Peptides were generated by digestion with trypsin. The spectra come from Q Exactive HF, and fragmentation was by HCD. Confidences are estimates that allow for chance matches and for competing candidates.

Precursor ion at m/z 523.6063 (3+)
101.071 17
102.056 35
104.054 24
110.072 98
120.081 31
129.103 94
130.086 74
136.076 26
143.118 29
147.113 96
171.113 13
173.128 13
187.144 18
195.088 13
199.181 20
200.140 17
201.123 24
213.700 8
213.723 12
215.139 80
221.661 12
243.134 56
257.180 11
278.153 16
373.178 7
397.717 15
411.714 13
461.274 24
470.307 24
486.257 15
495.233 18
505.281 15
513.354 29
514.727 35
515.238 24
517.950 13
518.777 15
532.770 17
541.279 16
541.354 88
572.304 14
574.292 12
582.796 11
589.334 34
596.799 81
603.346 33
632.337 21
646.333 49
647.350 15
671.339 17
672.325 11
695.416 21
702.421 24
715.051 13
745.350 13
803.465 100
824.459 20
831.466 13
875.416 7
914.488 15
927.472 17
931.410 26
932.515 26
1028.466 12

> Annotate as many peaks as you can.
101.071  imm(Q)
102.056  imm(E)
104.054  imm(M)
110.072  imm(H)
129.103  y1-18
130.086  y1-17
147.113  y1
173.128  int(SL-28)
201.123  int(SL)
278.153  y2
373.178  y6^2
470.307  b4
505.281  y4
532.770  b10^2
596.799  b11^2
646.333  b12^2
695.416  b7
745.350  y6
824.459  b8
927.472  b9
931.410  y8
1028.466  y9

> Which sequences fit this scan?
LRSLAPGECHQVMK
Chance of being right: 0.99